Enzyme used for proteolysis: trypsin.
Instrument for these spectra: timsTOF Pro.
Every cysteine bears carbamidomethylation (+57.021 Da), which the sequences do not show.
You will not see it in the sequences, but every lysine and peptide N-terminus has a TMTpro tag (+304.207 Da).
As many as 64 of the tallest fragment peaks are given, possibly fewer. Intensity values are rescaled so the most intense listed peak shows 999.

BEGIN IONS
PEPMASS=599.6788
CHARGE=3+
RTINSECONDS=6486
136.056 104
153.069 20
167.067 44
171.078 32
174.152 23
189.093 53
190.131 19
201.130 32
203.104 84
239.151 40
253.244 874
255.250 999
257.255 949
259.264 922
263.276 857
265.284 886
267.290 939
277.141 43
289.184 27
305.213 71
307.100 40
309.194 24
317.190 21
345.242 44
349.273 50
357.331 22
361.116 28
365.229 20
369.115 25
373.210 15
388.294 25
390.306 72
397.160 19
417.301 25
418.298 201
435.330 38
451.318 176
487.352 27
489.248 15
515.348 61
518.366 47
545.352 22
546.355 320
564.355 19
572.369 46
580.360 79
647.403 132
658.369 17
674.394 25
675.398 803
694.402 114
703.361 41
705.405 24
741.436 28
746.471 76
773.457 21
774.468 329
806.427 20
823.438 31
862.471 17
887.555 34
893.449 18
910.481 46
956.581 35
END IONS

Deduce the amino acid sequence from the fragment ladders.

The precursor, m/z 599.6788 with charge state 3+, has neutral mass 1796.015 Da.

y fragments, read from the C-terminus, starting with one water and one proton (19.018):
y1 451.318: +432.300 = K(+304.21)
y2 580.360: +129.042 = E
y3 694.402: +114.042 = N
y4 823.438: +129.036 = E
y5 910.481: +87.043 = S
MH+ exceeds the last y ion by 886.54, corresponding to a gap of unknown composition

b series (read from the N-terminus; start 1.007, a proton):
b1 418.298: +417.291 = L/I with the terminal +304.21
b2 546.355: +128.057 = Q
b3 675.398: +129.043 = E
b4 774.468: +99.070 = V
b5 887.555: +113.087 = L/I

The peptide in the match is LQEVLSENEK, at 1796.018 Da by calculation. Caveat: nothing in these steps tells L from I.

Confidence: 0.99
Peak annotations: 451.318: y(1), 580.360: y(2), 694.402: y(3), 823.438: y(4), 910.481: y(5), 418.298: b(1), 546.355: b(2), 675.398: b(3), 774.468: b(4), 887.555: b(5), 806.427: y(4)-NH3, 893.449: y(5)-NH3, 658.369: b(3)-NH3, 956.581: b(6)-H2O, 390.306: a(1), 518.366: a(2), 647.403: a(3), 746.471: a(4), 305.213: whole tag